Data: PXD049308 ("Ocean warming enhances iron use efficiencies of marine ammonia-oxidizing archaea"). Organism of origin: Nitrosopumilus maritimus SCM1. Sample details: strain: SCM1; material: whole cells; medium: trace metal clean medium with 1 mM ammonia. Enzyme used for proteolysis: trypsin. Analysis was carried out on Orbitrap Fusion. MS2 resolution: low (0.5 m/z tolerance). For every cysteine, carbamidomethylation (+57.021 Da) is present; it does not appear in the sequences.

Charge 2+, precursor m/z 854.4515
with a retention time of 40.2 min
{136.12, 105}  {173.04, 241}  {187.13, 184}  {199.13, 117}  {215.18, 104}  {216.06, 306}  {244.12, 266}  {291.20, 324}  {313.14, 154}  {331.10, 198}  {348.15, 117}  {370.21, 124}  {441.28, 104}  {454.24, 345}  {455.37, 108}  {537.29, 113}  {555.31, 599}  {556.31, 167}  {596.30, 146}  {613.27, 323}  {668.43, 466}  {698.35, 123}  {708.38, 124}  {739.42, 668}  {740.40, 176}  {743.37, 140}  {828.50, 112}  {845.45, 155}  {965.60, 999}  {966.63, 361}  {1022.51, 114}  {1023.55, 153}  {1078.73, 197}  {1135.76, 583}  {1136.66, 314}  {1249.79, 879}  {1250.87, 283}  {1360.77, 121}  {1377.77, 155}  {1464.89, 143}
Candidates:
#1 DGASQNGLILALTYGSK (prob. 0.99)
Error: +2.7 ppm
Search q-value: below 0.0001
Protein match: Methylphosphonate synthase (mpnS, A9A1T2)
Observed mass: 1706.888 Da
Residues whose order the peaks leave open: D1-G2, G15-K17
Fragment ions: 291.20 -> y(3)+; 454.24 -> y(4)+; 555.31 -> y(5)+; 668.43 -> y(6)+; 739.42 -> y(7)+; 965.60 -> y(9)+; 1078.73 -> y(10)+; 1135.76 -> y(11)+; 1249.79 -> y(12)+; 1377.77 -> y(13)+; 1464.89 -> y(14)+; 173.04 -> b(2)+; 244.12 -> b(3)+; 331.10 -> b(4)+; 743.37 -> b(8)+; 537.29 -> y(5)-H2O+; 1360.77 -> y(13)-NH3+; 313.14 -> b(4)-H2O+; 441.28 -> b(5)-H2O+; 613.27 -> b(7)-NH3+; 1022.51 -> b(11)-H2O+; 1023.55 -> b(11)-NH3+; 216.06 -> a(3)+; 845.45 -> prec-H2O++; 136.12 -> immonium Y; 455.37 -> y(4)+ isotope; 740.40 -> y(7)+ isotope; 966.63 -> y(9)+ isotope; 1136.66 -> y(11)+ isotope; 1250.87 -> y(12)+ isotope